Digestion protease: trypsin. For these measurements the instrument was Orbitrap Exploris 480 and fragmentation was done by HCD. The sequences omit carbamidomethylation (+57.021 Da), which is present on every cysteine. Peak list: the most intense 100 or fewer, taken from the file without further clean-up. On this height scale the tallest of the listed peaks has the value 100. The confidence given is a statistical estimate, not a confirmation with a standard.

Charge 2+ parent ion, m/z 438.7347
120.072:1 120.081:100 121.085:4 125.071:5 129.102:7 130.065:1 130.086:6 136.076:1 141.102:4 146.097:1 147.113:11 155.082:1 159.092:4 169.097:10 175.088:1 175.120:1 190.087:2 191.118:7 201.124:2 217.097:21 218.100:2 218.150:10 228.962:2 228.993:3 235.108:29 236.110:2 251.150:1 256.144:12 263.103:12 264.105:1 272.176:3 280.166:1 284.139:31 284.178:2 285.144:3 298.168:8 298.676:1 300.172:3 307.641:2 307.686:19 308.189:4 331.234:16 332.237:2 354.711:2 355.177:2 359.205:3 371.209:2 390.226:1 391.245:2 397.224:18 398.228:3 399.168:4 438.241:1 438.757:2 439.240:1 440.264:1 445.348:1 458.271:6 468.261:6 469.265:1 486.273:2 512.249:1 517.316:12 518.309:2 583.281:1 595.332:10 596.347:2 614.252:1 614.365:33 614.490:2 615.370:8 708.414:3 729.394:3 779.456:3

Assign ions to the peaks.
[(147.11, "y1"), (218.15, "y2"), (331.23, "y3"), (517.32, "y4"), (614.37, "y5"), (307.69, "y5²⁺"), (729.39, "y6"), (263.10, "b2"), (129.10, "y1-H2O"), (130.09, "y1-NH3"), (201.12, "y2-NH3"), (235.11, "a2"), (256.14, "internal PW-CO"), (272.18, "internal WL-CO"), (284.14, "internal PW"), (300.17, "internal WL"), (371.21, "internal WLA"), (397.22, "internal PWL"), (399.17, "internal DPW"), (468.26, "internal PWLA"), (512.25, "internal DPWL"), (120.08, "immonium F"), (159.09, "immonium W"), (121.09, "immonium F isotope"), (236.11, "a2 isotope"), (264.11, "b2 isotope"), (285.14, "internal PW isotope"), (308.19, "y5²⁺ isotope"), (332.24, "y3 isotope"), (398.23, "internal PWL isotope"), (469.27, "internal PWLA isotope"), (615.37, "y5 isotope")]

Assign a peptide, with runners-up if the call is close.
FDPWLAK
Match probability: 99%
Alternatives: none

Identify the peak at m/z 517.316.
m/z 517.316 corresponds to y4, i.e. the last 4 residues (WLAK), charge 1+.